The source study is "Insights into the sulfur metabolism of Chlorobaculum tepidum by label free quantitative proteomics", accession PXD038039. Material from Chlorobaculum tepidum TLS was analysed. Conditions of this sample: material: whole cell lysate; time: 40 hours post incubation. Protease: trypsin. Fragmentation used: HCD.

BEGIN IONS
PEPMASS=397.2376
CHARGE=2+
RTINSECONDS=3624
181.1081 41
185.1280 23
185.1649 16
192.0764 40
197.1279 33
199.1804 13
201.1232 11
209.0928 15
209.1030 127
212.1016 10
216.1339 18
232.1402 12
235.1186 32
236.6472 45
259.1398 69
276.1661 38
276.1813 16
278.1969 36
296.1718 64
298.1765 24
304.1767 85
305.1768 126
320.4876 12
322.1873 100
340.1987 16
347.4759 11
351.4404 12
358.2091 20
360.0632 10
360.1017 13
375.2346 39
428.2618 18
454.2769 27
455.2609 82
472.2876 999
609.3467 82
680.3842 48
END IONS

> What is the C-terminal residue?
Arginine, written R.

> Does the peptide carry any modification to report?
Modifications to report: none.

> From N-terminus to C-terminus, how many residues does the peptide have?
It has 7 residues.

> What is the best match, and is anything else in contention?
- LAHPVTR | 0.99

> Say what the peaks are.
276.1661: y2, 375.2346: y3, 472.2876: y4, 236.6472: y4++, 609.3467: y5, 305.1768: y5++, 680.3842: y6, 185.1280: b2, 322.1873: b3, 259.1398: y2-NH3, 358.2091: y3-NH3, 454.2769: y4-H2O, 455.2609: y4-NH3, 296.1718: y5-H2O++, 304.1767: b3-H2O, 181.1081: int AH-CO, 197.1279: int PV, 201.1232: int VT, 209.1030: int AH, 235.1186: int HP, 298.1765: int PVT

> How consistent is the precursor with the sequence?
Expected m/z 397.2376; deviation 0.0 ppm.

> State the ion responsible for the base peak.
m/z: 472.2876 | Ion: y4 | Description: the last 4 residues (PVTR), charge 1+

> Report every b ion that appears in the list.
b2 and b3.